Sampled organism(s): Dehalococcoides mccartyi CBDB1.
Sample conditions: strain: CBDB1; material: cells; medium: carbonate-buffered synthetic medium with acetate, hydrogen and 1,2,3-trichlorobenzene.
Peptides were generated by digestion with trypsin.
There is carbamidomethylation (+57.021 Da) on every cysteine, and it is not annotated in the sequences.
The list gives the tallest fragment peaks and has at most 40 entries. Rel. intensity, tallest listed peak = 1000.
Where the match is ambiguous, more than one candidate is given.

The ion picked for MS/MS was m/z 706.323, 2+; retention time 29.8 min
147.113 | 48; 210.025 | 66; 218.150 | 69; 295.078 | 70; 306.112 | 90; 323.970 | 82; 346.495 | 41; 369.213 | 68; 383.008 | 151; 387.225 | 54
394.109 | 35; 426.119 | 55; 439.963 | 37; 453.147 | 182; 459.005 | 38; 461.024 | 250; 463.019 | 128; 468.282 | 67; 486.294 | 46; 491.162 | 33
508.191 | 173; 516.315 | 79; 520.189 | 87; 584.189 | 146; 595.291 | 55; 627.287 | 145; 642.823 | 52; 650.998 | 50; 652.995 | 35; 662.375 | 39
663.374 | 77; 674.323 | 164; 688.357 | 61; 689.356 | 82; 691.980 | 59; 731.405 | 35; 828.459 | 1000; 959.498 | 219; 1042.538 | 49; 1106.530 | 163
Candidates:
* SAM(+15.99)M(+15.99)MPTNGQIAK, confident, 99%
PTMs: oxidation on M3 and oxidation on M4
Calculated mass: 1410.6305 Da
Explained intensity: 61%
Protein's organism: Dehalococcoides mccartyi
Observed mass: 1410.631 Da
Order not shown by the fragments: S1-A2, T7-N8, G9-I11
Marked peaks: y1 = 147.113, y2 = 218.150, M(+15.99)M(+15.99) internal = 295.078, b3 = 306.112, M(+15.99)M(+15.99)M internal = 426.119, b4 = 453.147, y5 = 516.315, b5-CH4SO = 520.189, b5 = 584.189, y11-CH4SO²⁺ = 595.291, y11²⁺ = 627.287, precursor-CH4SO²⁺ = 674.323, y7 = 731.405, y8 = 828.459, y9 = 959.498, y10-CH4SO = 1042.538, y10 = 1106.530